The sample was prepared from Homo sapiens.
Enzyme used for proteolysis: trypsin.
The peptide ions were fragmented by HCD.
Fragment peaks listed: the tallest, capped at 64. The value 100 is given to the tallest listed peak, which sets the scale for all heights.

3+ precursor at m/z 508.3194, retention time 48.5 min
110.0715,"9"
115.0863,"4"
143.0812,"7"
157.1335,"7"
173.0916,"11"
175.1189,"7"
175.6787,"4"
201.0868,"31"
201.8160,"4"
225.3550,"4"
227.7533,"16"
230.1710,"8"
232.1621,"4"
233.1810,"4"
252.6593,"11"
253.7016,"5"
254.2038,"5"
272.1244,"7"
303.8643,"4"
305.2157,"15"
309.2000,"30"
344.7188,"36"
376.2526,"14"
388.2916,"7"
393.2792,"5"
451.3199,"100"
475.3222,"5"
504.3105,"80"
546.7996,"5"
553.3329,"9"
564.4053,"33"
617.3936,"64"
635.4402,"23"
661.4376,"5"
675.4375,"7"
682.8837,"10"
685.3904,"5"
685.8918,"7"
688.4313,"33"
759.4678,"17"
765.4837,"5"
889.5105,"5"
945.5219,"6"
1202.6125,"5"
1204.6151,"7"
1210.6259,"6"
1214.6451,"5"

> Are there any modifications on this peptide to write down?
Yes. Reportable: a TMTpro tag on the N-terminus and a TMTpro tag on K9.

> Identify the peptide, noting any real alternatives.
1. (+304.21)-AQLAAEALK(+304.21) (99%)

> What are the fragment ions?
115.09  internal-AA-CO
143.08  internal-AA
173.09  internal-AE-CO
201.09  internal-AE
272.12  internal-AAE
305.22  whole tag
376.25  b1+
451.32  y1+
504.31  b2+
564.41  y2+
617.39  b3+
635.44  y3+
688.43  b4+
759.47  b5+

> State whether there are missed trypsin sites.
No missed cleavages.

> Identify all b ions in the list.
b1, b2, b3, b4 and b5.

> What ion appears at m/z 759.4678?
It is b5+ at m/z 759.4678: the first 5 residues (AQLAA), charge 1+.